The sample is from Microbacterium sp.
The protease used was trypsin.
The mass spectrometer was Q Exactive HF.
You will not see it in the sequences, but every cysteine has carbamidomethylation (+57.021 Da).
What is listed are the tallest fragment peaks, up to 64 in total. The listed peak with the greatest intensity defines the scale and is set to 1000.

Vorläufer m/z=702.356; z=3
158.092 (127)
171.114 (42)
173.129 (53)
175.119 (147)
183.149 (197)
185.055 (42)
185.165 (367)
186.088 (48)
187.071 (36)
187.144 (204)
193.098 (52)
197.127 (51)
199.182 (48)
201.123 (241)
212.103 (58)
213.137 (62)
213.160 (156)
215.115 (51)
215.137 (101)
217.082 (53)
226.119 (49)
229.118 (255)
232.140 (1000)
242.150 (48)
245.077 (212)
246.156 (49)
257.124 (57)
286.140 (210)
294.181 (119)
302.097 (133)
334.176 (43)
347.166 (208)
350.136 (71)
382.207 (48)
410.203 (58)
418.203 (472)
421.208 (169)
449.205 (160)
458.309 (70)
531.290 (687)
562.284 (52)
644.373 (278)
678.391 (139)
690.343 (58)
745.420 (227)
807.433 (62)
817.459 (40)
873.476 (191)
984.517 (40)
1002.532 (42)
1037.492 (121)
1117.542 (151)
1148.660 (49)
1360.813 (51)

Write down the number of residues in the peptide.
Its length is 20 residues.

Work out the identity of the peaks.
175.119 y1 +R | 232.140 y2 +G | 347.166 y3 +D | 418.203 y4 +A | 531.290 y5 +L | 644.373 y6 +L | 745.420 y7 +T | 873.476 y9 +GA | 1002.532 y10 +E | 1117.542 y11 +D | 229.118 b2 +VE | 286.140 b3 +G | 449.205 b4 +Y | 562.284 b5 +I | 690.343 b6 +Q | 158.092 y1-NH3 | 215.115 y2-NH3 | 984.517 y10-H2O | 201.123 a2 | 421.208 a4 | 171.114 int(GI) | 186.088 int(QG) | 187.071 int(EG) | 187.144 int(TL-CO) | 197.127 int(TL-H2O) | 215.137 int(TL) | 217.082 int(DE-CO) | 242.150 int(IQ) | 245.077 int(DE) | 257.124 int(QQ) | 302.097 int(DEG) | 334.176 int(GYI) | 350.136 int(EGY)

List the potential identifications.
VEGYIQQGIDEGATLLADGR (99%)

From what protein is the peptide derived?
methylmalonate-semialdehyde dehydrogenase (CoA acylating) (F6W70_01650, A0AAD3ZZ49, Microbacterium maritypicum), residues 334 to 353; number of other genes with the same peptide: 1.

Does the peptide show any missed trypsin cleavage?
Missed sites: 0.

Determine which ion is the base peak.
It is y2 at m/z 232.140: the last 2 residues (GR), charge 1+.